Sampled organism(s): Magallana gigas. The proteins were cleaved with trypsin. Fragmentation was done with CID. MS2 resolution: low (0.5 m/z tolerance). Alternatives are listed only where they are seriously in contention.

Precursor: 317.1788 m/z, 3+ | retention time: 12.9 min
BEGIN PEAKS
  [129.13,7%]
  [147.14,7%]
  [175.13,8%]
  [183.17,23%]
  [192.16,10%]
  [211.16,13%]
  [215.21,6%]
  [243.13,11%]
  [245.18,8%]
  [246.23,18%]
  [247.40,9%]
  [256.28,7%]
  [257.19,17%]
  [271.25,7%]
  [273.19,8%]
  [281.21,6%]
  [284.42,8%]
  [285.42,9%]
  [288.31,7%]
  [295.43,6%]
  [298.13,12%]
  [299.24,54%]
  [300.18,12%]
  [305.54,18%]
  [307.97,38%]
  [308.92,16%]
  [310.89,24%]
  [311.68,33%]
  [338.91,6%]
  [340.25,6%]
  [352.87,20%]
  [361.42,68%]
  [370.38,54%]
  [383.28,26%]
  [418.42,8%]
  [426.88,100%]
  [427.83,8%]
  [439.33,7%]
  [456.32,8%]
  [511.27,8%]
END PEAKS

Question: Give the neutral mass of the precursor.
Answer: 948.515 Da [(m/z − 1.00728) × 3].

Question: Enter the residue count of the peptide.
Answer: 8 residues long.

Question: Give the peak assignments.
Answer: 147.14: y1+, 246.23: y2+, 352.87: b6++, 129.13: y1-H2O+, 192.16: b3++ or y3++, 284.42: y5++ or b5++, 383.28: y3+ or b3+

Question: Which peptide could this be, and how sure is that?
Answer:
1. (pyro)-QRDLAHVK: 90%

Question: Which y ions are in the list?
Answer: y1 and y2.

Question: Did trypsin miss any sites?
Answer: Uncut after R2; total 1.

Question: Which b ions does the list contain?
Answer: b6.